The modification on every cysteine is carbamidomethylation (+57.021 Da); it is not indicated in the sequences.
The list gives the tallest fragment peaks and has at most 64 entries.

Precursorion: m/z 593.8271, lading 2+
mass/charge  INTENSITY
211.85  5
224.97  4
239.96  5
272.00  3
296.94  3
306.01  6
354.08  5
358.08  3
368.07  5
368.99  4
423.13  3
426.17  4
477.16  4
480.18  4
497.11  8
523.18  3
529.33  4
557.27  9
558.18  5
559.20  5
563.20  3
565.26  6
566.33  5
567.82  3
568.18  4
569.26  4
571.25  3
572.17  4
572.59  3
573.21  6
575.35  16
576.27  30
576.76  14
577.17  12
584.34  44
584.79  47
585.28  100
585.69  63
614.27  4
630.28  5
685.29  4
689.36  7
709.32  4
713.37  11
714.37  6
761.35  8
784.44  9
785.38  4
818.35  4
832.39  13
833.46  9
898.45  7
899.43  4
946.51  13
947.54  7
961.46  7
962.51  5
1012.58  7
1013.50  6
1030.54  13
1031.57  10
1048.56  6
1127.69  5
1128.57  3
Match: RGVIMGVANNR (0.99)
Modifications: none
Elemental formula: C48H87N19O14S
Calculated mass: 1185.6401 Da
Share of listed intensity explained: 42%
Cleavages seen: 7 of 10
Stretches of unproven order: G2-I4, N10-R11
Annotated peaks: precursor-H2O^2+ 585.28 | precursor-NH3^2+ 585.69 | y(10) 1030.54 | b(7) 713.37 | y(10) iso1 1031.57 | b(8) 784.44 | b(5) 557.27 | y(7) 761.35 | b(9) 898.45 | y(5) 573.21 | b(7) iso1 714.37 | y(6) 630.28 | b(4) 426.17 | b(6) 614.27 | b(8) iso1 785.38 | b(9) iso1 899.43 | a(5) 529.33

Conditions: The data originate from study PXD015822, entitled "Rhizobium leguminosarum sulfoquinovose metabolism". The sample under study is from Rhizobium cf. leguminosarum. Sample details: material: whole cell lysate; treatment: sulfoquinovose. Enzymatic digestion was performed using trypsin. For these measurements the instrument was LTQ Orbitrap Elite and fragmentation was done by CID. Low-resolution MS/MS; allow 0.5 m/z on fragment masses.